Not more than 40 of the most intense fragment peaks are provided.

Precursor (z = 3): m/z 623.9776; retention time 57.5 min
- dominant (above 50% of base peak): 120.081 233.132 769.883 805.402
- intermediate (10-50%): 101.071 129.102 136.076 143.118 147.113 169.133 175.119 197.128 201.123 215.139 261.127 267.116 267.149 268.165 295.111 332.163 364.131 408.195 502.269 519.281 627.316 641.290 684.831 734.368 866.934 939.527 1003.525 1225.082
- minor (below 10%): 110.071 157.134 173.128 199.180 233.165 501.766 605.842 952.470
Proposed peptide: M(+15.99)IAAVDTDSPREVFFR (fairly high, 90%)
Mods: oxidation on M1
Molecular formula: C82H128N22O26S
Precursor error: +1.0 ppm
Bond coverage: 7 of 15
From protein: Apoptosis regulator BAX (BAX, Q07812)
Location: 79-94
Protein's organism: Homo sapiens
Observed mass: 1868.911 Da
Order taken from the database: M1-I2, T7-D8, S9-F15
Explained peaks:
120.081,imm. F
175.119,y1+
197.128,b2-CH4SO+
233.132,a2+
261.127,b2+
268.165,b3-CH4SO+
332.163,b3+
502.269,b5+
519.281,y8++
627.316,y10++
684.831,y11++
734.368,y12++
769.883,y13++
805.402,y14++

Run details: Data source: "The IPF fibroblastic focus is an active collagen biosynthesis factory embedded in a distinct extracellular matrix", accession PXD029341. Taxonomy: Homo sapiens. The sample: material: lung tissue, laser capture microdissected; clinical group: non-fibrotic control. The proteins had been digested by trypsin. Peptides were fragmented with HCD and the spectra were recorded on Q Exactive HF.